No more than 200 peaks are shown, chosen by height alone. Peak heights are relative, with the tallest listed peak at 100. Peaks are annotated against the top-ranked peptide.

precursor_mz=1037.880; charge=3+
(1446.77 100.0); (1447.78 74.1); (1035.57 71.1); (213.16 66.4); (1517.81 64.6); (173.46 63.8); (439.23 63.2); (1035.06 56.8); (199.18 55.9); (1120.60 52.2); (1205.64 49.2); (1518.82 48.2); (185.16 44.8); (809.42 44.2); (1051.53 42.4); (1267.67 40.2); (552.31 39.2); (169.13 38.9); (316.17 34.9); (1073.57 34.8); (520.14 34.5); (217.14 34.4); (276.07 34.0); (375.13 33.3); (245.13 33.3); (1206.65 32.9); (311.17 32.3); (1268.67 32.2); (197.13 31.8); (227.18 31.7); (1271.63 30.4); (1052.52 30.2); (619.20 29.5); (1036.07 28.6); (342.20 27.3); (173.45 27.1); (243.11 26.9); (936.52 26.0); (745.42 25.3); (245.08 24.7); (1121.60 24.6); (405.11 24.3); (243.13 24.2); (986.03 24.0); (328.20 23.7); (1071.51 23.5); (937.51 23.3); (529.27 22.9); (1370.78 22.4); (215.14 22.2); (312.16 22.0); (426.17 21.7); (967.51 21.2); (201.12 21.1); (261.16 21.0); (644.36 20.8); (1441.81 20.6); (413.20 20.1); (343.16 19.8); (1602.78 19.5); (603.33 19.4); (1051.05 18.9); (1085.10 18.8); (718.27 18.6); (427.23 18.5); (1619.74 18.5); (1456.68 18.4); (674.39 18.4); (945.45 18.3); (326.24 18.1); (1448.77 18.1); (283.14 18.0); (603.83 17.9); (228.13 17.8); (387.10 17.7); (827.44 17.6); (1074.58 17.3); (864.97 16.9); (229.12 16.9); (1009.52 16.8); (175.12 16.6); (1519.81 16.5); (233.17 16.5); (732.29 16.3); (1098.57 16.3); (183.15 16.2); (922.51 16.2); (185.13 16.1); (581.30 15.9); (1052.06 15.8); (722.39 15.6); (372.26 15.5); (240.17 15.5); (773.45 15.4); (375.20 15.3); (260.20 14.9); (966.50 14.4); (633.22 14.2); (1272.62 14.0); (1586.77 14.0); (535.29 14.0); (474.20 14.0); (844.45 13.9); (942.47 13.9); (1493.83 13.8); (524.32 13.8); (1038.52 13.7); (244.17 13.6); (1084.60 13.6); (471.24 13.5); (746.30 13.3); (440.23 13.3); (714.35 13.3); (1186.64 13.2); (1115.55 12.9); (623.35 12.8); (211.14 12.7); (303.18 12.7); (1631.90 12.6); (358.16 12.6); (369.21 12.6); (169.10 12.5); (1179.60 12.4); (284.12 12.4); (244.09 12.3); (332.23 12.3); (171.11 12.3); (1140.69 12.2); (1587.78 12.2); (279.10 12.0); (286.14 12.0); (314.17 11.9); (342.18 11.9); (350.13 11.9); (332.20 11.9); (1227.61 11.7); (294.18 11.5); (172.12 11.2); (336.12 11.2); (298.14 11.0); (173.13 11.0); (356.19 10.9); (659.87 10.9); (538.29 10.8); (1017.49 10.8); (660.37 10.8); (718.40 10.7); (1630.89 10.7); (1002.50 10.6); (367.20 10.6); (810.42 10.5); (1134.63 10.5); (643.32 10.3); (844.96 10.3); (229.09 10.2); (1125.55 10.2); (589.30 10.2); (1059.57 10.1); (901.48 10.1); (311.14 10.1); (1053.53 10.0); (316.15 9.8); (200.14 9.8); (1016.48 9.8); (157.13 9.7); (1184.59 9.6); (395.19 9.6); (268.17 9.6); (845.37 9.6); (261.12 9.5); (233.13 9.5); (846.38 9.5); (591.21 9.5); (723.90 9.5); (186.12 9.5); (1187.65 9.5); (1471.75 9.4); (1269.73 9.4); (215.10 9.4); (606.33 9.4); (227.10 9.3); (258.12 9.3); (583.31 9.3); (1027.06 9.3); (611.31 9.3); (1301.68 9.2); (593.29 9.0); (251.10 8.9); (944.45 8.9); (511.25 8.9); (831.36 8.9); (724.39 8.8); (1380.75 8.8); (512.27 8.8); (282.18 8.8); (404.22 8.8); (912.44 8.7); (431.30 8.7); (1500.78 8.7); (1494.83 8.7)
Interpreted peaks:
- 332.23: y3
- 431.30: y4
- 674.39: y6
- 773.45: y7
- 936.52: y8
- 1073.57: y9
- 1446.77: y12
- 723.90: y12²⁺
- 1517.81: y13
- 1630.89: y14
- 1035.06: y18²⁺
- 1084.60: y19²⁺
- 227.18: b2
- 342.20: b3
- 471.24: b4
- 746.30: b6
- 845.37: b7
- 944.45: b8
- 1500.78: y13-NH3
- 199.18: a2
- 846.38: b7+i
- 937.51: y8+i
- 1035.57: y18²⁺+i
- 1036.07: y18²⁺+2i
- 1074.58: y9+i
- 1085.10: y19²⁺+i
- 1447.78: y12+i
- 1448.77: y12+2i
- 1518.82: y13+i
- 1519.81: y13+2i
- 1631.90: y14+i
Best match: LLDEC(+57.02)DVVVPVNQIAPYLHYVNEVGKK, 99%
Modified residues: carbamidomethylation on C5
Calculated mass: 3110.6111 Da
Matched intensity: 23%
Backbone bonds with an ion: 16 of 26
Source protein: Putative glycolate oxidase, subunit GlcD (glcD, D5REL4)
Protein's organism: Fusobacterium nucleatum
Order taken from the database: C5-D6, P10-Q13, P16-L18, N22-E23, G25-K27
Further peaks fit a co-eluting peptide: IFNIDSLSLEDIANPEQR [z=2] - y1 175.12, b2 261.16, y2 303.18, b3 375.20, y4 529.27, y5 643.32, y6 714.35, y7 827.44, y9 1071.51, y10 1184.59, y11 1271.63, y13 1471.75, y14 1586.77

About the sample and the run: The sample comes from Fusobacterium nucleatum subsp. nucleatum ATCC 23726. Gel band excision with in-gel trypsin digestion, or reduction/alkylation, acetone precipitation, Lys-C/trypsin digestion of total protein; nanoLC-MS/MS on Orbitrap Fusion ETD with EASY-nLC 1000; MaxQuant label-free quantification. Experimental condition: strain: ATCC 23726; material: cells; genome: NZ_CP028109.1. Proteins were cut into peptides with trypsin. Instrument: Orbitrap Fusion; fragmentation: HCD.